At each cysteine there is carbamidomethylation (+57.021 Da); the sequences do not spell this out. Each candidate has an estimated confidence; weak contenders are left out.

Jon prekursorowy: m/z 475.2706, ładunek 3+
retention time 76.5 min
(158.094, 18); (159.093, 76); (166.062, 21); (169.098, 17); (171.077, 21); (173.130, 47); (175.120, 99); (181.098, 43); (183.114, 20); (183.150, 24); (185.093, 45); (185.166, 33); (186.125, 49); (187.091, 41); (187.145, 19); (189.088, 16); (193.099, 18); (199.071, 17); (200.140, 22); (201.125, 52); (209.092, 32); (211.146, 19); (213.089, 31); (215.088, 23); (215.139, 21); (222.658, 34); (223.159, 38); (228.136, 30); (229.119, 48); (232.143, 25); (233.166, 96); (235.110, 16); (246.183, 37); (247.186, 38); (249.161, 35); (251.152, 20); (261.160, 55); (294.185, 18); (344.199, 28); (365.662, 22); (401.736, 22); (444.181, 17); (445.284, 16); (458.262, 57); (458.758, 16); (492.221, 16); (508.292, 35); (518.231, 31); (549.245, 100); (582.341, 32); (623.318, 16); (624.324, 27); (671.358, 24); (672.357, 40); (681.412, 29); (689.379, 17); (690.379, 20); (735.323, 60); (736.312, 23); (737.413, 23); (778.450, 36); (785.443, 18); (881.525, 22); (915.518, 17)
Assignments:
m/z 261.160: y2 +NK
m/z 445.284: y4 +AI
m/z 582.341: y5 +H
m/z 681.412: y6 +V
m/z 881.525: y8 +SI
m/z 199.071: b2-H2O
m/z 189.088: a2
Call: ESLNVSIVHAINK - 0.90
Calculated mass: 1422.7831 Da; Error: +4.8 ppm; Share of listed intensity explained: 9%; Cleavages seen: 5 of 12; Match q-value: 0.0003

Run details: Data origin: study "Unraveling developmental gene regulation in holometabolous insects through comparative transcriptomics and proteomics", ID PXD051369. organism=Bombyx mori. Sample conditions: material: whole animal; time: egg, freshly laid (white); stage: egg. enzyme=trypsin. For these measurements the instrument was Orbitrap Exploris 480 and fragmentation was done by HCD.